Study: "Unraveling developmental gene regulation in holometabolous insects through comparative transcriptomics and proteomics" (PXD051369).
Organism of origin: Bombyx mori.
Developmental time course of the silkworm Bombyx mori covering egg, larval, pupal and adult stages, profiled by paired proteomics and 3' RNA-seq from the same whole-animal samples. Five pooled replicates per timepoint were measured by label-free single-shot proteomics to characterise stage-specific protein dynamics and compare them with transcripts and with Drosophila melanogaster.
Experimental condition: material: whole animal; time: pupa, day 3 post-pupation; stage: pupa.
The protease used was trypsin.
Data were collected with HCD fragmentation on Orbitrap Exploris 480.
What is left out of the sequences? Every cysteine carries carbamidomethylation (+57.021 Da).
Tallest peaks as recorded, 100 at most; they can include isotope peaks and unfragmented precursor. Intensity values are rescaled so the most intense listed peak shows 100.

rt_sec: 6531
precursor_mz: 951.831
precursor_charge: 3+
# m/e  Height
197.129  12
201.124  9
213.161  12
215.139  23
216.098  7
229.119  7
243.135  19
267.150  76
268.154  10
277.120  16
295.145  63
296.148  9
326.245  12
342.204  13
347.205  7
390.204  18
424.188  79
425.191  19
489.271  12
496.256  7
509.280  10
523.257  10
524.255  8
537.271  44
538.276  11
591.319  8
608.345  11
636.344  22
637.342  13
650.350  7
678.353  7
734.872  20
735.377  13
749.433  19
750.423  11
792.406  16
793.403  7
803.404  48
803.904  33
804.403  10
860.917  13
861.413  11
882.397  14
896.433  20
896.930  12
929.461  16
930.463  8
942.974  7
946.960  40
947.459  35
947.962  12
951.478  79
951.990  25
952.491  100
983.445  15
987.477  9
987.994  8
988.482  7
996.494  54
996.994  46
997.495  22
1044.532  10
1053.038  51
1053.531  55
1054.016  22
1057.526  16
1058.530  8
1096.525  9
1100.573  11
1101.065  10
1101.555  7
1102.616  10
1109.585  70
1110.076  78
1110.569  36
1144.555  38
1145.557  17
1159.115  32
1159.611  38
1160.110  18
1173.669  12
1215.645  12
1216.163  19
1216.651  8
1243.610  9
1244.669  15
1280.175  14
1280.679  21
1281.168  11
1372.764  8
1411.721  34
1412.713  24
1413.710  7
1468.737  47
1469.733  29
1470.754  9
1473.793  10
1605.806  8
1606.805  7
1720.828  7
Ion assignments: 347.205 y(3) +TAR, 792.406 y(7), 929.461 y(8) +H, 1057.526 y(10) +GA, 1144.555 y(11) +S, 1411.721 y(14) +PAV, 1468.737 y(15) +G, 734.872 y(15)++, 1605.806 y(16) +H, 803.404 y(16)++, 1720.828 y(17) +D, 860.917 y(17)++, 896.433 y(18)++ +A, 946.960 y(19)++ +T, 996.494 y(20)++ +V, 1053.038 y(21)++ +I, 1109.585 y(22)++ +L, 1159.115 y(23)++ +V, 1215.645 y(24)++ +L, 1280.175 y(25)++ +E, 295.145 b(2) +FF, 424.188 b(3) +E, 537.271 b(4) +L, 636.344 b(5) +V, 749.433 b(6) +L, 987.477 y(20)-H2O++, 1044.532 y(21)-NH3++, 1100.573 y(22)-H2O++, 267.150 a(2), 509.280 a(4), 608.345 a(5), 201.124 int. VT, 213.161 int. LV, 215.139 int. EL-CO, 216.098 int. NT, 243.135 int. EL, 277.120 int. FE, 326.245 int. LVL, 342.204 int. ELV, 390.204 int. FEL, 489.271 int. FELV, 268.154 a(2) iso1, 296.148 b(2) iso1, 425.191 b(3) iso1, 538.276 b(4) iso1, 637.342 b(5) iso1, 735.377 y(15)++ iso1, 793.403 y(7) iso1, 803.904 y(16)++ iso1, 804.403 y(16)++ iso2, 861.413 y(17)++ iso1, 896.930 y(18)++ iso1, 930.463 y(8) iso1, 947.459 y(19)++ iso1, 947.962 y(19)++ iso2, 996.994 y(20)++ iso1, 997.495 y(20)++ iso2, 1053.531 y(21)++ iso1, 1058.530 y(10) iso1, 1101.065 y(22)-H2O++ iso1, 1145.557 y(11) iso1, 1159.611 y(23)++ iso1, 1160.110 y(23)++ iso2, 1280.679 y(25)++ iso1, 1412.713 y(14) iso1, 1413.710 y(14) iso2, 1469.733 y(15) iso1, 1606.805 y(16) iso1
ID: FFELVLIVTADHGPAVSGAHNTMVTAR
Chance of being right: 0.99
Modified residues: none
Elemental formula: C128H201N35O37S
Matched intensity: 72%
Cleavages seen: 17 of 26
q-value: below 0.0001
Taxon: Bombyx mori
Order not fixed by the main ion series: P14-V16, G18-A19, N21-V24, T25-R27